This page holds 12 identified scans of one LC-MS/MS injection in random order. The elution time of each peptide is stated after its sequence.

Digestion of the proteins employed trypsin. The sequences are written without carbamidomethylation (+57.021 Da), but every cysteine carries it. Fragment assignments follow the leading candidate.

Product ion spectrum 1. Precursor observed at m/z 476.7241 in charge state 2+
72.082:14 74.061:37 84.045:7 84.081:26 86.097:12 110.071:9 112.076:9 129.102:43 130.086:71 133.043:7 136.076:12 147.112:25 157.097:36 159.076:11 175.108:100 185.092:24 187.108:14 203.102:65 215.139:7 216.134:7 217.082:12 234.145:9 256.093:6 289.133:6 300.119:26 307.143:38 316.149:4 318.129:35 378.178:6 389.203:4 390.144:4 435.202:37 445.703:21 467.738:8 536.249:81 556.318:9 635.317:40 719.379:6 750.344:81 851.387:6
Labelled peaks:
72.082	immonium V
74.061	a1
84.081	immonium K-NH3
129.102	y1-H2O
130.086	y1-NH3
133.043	immonium C(cam)
147.112	y1
159.076	internal-TG
175.108	a2
185.092	b2-H2O
203.102	b2
217.082	internal-TD
289.133	y2-H2O
300.119	b3-H2O
307.143	y2
316.149	internal-TDV
318.129	b3
378.178	y3
390.144	internal-TGAC
435.202	y4
536.249	y5
635.317	y6
750.344	y7
851.387	y8
Proposed peptides:
#1 TTDVTGACK [almost certain]
Elution time: 11.9 minutes

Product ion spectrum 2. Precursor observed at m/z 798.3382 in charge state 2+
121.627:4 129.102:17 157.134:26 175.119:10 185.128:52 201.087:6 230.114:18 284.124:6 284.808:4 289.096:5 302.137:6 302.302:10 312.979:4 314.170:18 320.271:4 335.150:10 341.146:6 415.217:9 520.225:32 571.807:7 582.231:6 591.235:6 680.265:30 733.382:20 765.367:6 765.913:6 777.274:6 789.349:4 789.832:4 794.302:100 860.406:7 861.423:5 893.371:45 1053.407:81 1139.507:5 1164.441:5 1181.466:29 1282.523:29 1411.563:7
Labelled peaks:
157.134	a2
175.119	y1
185.128	b2
201.087	internal-AE
230.114	internal-TQ
284.124	internal-AET-H2O
289.096	internal-QC
302.137	internal-AET
314.170	b3
335.150	y2
415.217	b4
520.225	y4
591.235	y9++
680.265	y5
777.274	y6-NH3
789.349	p-H2O++
789.832	p-NH3++
794.302	y6
893.371	y7
1053.407	y8
1164.441	y9-NH3
1181.466	y9
1282.523	y10
1411.563	y11
Proposed peptides:
#1 IAETQCVNCGQCR [almost certain]
Elution time: 26.0 minutes

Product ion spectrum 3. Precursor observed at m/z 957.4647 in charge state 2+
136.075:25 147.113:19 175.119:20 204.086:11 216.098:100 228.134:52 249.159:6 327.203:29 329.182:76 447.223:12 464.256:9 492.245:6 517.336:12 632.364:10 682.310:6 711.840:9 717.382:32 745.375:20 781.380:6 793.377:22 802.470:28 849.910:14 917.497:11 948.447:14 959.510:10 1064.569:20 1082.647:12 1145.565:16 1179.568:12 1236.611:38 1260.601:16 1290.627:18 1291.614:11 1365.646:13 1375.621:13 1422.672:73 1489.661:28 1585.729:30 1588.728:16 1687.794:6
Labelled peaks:
136.075	immonium Y
147.113	y1
216.098	b2
228.134	internal-NL
329.182	b3
492.245	b4
517.336	y4
632.364	y5
711.840	y13++
793.377	y14++
802.470	y7
849.910	y15++
917.497	y8
948.447	p-H2O++
1064.569	y9
1236.611	y11
1422.672	y13
1585.729	y14
Proposed peptides:
#1 TNLYADGDFDGIDKLEK [almost certain]
Elution time: 83.3 minutes

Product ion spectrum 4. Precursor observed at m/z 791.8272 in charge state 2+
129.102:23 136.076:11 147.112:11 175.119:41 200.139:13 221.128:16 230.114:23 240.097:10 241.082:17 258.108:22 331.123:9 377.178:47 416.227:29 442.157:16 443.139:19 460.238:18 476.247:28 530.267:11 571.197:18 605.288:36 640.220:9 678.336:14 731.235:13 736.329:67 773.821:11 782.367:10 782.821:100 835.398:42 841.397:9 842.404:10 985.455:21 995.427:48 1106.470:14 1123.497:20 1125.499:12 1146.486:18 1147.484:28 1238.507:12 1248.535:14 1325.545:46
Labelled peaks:
175.119	y1
230.114	a2
240.097	b2-H2O
241.082	b2-NH3
258.108	b2
331.123	internal-SDQ
377.178	y3
442.157	b4-H2O
443.139	b4-NH3
476.247	y4
571.197	b5-NH3
605.288	y5
731.235	b6-NH3
736.329	y6
782.821	p-H2O++
835.398	y7
995.427	y8
1238.507	y10
1325.545	y11
Proposed peptides:
#1 QESDQCVMEVSDR [almost certain]
Elution time: 44.7 minutes

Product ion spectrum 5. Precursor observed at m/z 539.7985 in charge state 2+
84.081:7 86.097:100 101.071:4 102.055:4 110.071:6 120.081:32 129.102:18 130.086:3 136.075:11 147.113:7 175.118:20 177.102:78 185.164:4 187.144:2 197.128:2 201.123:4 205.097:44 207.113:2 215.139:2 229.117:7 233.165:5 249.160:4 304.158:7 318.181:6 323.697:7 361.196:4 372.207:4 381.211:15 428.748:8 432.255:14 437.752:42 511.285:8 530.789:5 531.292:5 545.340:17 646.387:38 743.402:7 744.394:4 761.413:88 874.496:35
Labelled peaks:
84.081	immonium K-NH3
86.097	immonium L/I
102.055	immonium E
120.081	immonium F
175.118	y1
177.102	a2
187.144	internal-TL-CO
197.128	internal-TL-H2O
201.123	internal-ID-CO
205.097	b2
215.139	internal-TL
229.117	internal-ID
304.158	y2
318.181	b3
323.697	y5++
372.207	y6-H2O++
381.211	y6++
428.748	y7-H2O++
432.255	y3
437.752	y7++
511.285	y8++
530.789	p-H2O++
531.292	p-H2O++ isotope
545.340	y4
646.387	y5
743.402	y6-H2O
744.394	y6-NH3
761.413	y6
874.496	y7
Proposed peptides:
#1 GFIDTLKER [almost certain]
Elution time: 56.6 minutes

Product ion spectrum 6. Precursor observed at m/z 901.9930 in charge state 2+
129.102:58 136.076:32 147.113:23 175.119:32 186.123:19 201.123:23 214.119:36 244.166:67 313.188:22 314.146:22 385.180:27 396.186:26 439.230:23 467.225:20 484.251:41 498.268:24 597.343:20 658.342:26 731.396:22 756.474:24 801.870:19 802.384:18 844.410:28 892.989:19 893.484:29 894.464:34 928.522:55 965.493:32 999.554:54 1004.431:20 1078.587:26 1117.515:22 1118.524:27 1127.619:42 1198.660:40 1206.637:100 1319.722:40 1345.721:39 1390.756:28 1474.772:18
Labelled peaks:
129.102	a2
136.076	immonium Y
147.113	y1
186.123	a3
201.123	internal-SI
214.119	b3
244.166	y2
313.188	internal-QAI
314.146	internal-GGAQ
396.186	b5-NH3
467.225	b6-NH3
484.251	b6
731.396	y7
892.989	p-H2O++
893.484	p-H2O++ isotope
894.464	y8
965.493	y9
1078.587	y10
1206.637	y12
1319.722	y13
1390.756	y14
Proposed peptides:
#1 VGGAQAIGALAYGTESIPK [highly likely]
Elution time: 93.8 minutes

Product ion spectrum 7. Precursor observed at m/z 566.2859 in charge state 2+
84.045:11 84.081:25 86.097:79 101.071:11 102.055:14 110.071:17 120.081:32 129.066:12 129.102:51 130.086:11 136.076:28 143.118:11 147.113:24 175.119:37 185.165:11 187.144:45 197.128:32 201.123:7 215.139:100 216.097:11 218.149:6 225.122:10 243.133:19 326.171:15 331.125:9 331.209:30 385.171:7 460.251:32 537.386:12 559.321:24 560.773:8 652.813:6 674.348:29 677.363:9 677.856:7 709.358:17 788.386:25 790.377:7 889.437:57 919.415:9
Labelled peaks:
84.045	immonium E-H2O
86.097	immonium L/I
102.055	a1
175.119	y1
215.139	a2
216.097	internal-TN
225.122	b2-H2O
243.133	b2
326.171	b3-H2O
331.125	internal-TND
331.209	y3
460.251	y4
559.321	y5
674.348	y6
788.386	y7
889.437	y8
Proposed peptides:
#1 EITNDVEGVR [almost certain]
Elution time: 41.8 minutes

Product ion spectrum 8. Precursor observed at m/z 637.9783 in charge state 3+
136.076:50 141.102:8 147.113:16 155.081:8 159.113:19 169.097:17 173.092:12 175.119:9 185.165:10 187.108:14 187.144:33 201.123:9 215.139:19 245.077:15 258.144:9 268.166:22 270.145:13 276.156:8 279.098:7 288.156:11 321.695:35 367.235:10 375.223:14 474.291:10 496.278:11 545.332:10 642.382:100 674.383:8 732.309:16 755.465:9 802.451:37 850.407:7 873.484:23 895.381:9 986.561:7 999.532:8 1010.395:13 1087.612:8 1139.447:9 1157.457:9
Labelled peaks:
136.076	immonium Y
141.102	internal-PA-CO
147.113	y1
169.097	internal-PA
173.092	a2
245.077	internal-DE
258.144	y2-H2O
268.166	internal-PAV
276.156	y2
279.098	internal-YD
321.695	y6++
367.235	internal-PAVV
375.223	y3
474.291	y4
496.278	internal-PAVVE
545.332	y5
642.382	y6
732.309	b6-H2O
755.465	y7
895.381	b7-H2O
999.532	y9
1010.395	b8-H2O
1139.447	b9-H2O
1157.457	b9
Proposed peptides:
#1 EACNKFYDELPAVVEK [almost certain]
Elution time: 80.1 minutes

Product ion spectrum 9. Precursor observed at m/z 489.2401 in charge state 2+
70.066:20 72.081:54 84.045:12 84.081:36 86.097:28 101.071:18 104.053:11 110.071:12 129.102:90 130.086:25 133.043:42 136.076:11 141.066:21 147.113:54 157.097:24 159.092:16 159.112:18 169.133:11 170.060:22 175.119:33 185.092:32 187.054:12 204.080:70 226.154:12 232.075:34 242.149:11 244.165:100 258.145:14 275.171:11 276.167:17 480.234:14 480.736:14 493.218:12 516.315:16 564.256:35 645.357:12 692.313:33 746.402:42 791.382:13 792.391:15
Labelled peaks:
84.045	immonium E-H2O
84.081	immonium K-NH3
86.097	immonium L/I
101.071	immonium Q
129.102	y1-H2O
130.086	y1-NH3
133.043	a1
147.113	y1
204.080	a2
232.075	b2
258.145	y2-NH3
275.171	y2
480.234	p-H2O++
480.736	p-H2O++ isotope
516.315	y4
645.357	y5
746.402	y6
Proposed peptides:
#1 CATELQQK [almost certain]
Elution time: 14.0 minutes

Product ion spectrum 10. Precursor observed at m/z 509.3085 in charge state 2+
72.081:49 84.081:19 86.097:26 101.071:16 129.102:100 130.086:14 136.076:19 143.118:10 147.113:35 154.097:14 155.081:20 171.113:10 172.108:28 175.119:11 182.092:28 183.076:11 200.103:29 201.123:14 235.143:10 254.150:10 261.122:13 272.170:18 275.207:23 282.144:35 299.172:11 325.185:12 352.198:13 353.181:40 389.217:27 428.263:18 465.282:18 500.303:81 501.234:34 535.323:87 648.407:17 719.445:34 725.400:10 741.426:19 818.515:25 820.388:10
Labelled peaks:
72.081	immonium V
84.081	immonium K-NH3
86.097	immonium L/I
101.071	a1
129.102	y1-H2O
130.086	y1-NH3
136.076	immonium Y
143.118	internal-AV-CO
147.113	y1
171.113	internal-AV
172.108	a2
182.092	b2-H2O
183.076	b2-NH3
200.103	b2
261.122	internal-PY
275.207	y2
282.144	b3-NH3
299.172	b3
352.198	b4-H2O
353.181	b4-NH3
389.217	internal-PYK
465.282	b5-H2O
500.303	p-H2O++
535.323	y4
648.407	y5
719.445	y6
725.400	b7-H2O
818.515	y7
Proposed peptides:
#1 QAVALPYKK [almost certain]
Elution time: 30.7 minutes

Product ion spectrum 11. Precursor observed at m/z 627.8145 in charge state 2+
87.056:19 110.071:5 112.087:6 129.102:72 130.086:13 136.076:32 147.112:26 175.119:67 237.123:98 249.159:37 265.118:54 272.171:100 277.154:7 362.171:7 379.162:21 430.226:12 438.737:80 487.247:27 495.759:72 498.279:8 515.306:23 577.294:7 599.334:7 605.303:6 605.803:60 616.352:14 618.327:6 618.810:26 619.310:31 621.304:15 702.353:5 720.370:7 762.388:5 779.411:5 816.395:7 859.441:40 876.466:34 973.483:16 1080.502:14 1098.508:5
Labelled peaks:
87.056	immonium N
112.087	immonium R-NH3
136.076	immonium Y
175.119	y1
237.123	a2
265.118	b2
362.171	internal-PYT
379.162	b3
430.226	y7-NH3++
438.737	y7++
487.247	y8-NH3++
495.759	y8++
498.279	y4-NH3
515.306	y4
577.294	y9++
616.352	y5
618.810	p-H2O++
619.310	p-H2O++ isotope
702.353	internal-PYTPSR
762.388	y6-NH3
779.411	y6
859.441	y7-NH3
876.466	y7
973.483	y8-NH3
1080.502	b9
Proposed peptides:
#1 TYNPYTPSRR [almost certain]
Elution time: 22.9 minutes

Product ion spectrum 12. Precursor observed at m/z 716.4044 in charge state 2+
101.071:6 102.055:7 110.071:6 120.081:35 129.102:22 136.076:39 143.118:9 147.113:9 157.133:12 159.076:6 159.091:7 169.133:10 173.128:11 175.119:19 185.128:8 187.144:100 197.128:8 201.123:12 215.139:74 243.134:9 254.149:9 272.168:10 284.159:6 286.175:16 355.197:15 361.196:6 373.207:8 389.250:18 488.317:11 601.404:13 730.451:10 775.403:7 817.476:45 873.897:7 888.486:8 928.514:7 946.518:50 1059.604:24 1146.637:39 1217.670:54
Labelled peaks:
102.055	immonium E
157.133	internal-LA-CO
159.076	internal-AS
173.128	internal-SL-CO
175.119	y1
185.128	internal-LA
187.144	a2
197.128	b2-H2O
201.123	internal-SL
215.139	b2
243.134	internal-LE
286.175	b3
355.197	b4-H2O
373.207	b4
389.250	y3
488.317	y4
601.404	y5
730.451	y6
817.476	y7
928.514	y8-H2O
946.518	y8
1059.604	y9
1146.637	y10
1217.670	y11
Proposed peptides:
#1 TLASLESELVTIR [almost certain]
Elution time: 105.6 minutes